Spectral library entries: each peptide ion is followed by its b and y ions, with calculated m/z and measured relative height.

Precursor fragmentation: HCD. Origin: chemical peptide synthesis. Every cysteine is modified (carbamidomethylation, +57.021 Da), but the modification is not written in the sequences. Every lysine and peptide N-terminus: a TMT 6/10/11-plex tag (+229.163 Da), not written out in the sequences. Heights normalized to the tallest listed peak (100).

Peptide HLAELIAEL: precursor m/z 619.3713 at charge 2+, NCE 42
mz: 132.102, int: 8 [y1]
mz: 261.145, int: 1 [y2]
mz: 340.700, int: 57 [b4²⁺]
mz: 367.229, int: 30 [b1]
mz: 397.242, int: 19 [b5²⁺]
mz: 480.313, int: 24 [b2]
mz: 551.350, int: 23 [b3]
mz: 680.393, int: 100 [b4]
mz: 793.477, int: 48 [b5]
mz: 906.561, int: 5 [b6]
mz: 977.598, int: 1 [b7]

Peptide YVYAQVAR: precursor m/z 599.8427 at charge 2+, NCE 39
mz: 175.119, int: 100 [y1]
mz: 246.156, int: 14 [y2]
mz: 345.224, int: 6 [y3]
mz: 393.234, int: 72 [b1]
mz: 492.302, int: 54 [b2]
mz: 544.320, int: 13 [y5]
mz: 655.365, int: 72 [b3]
mz: 707.383, int: 46 [y6]
mz: 726.402, int: 69 [b4]
mz: 806.452, int: 54 [y7]
mz: 854.461, int: 82 [b5]

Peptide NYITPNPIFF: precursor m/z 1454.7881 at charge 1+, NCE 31
mz: 313.155, int: 7 [y2]
mz: 344.213, int: 17 [b1]
mz: 507.276, int: 48 [b2]
mz: 523.292, int: 13 [y4]
mz: 620.361, int: 68 [b3]
mz: 721.408, int: 100 [b4]
mz: 734.387, int: 6 [y6]
mz: 818.461, int: 1 [b5]
mz: 835.435, int: 4 [y7]
mz: 932.504, int: 48 [b6]
mz: 1029.557, int: 6 [b7]
mz: 1142.641, int: 13 [b8]
mz: 1289.709, int: 6 [b9]

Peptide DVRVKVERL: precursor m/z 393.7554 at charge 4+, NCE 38
mz: 132.102, int: 1 [y1]
mz: 288.203, int: 4 [y2]
mz: 300.687, int: 4 [b3²⁺]
mz: 345.197, int: 100 [b1]
mz: 352.903, int: 2 [b5³⁺]
mz: 376.919, int: 2 [y7³⁺]
mz: 385.925, int: 1 [b6³⁺]
mz: 409.941, int: 44 [y8³⁺]
mz: 417.246, int: 3 [y3]
mz: 428.940, int: 5 [b7³⁺]
mz: 437.290, int: 10 [y5²⁺]
mz: 444.266, int: 6 [b2]
mz: 486.824, int: 13 [y6²⁺]
mz: 516.314, int: 6 [y4]
mz: 528.850, int: 2 [b5²⁺]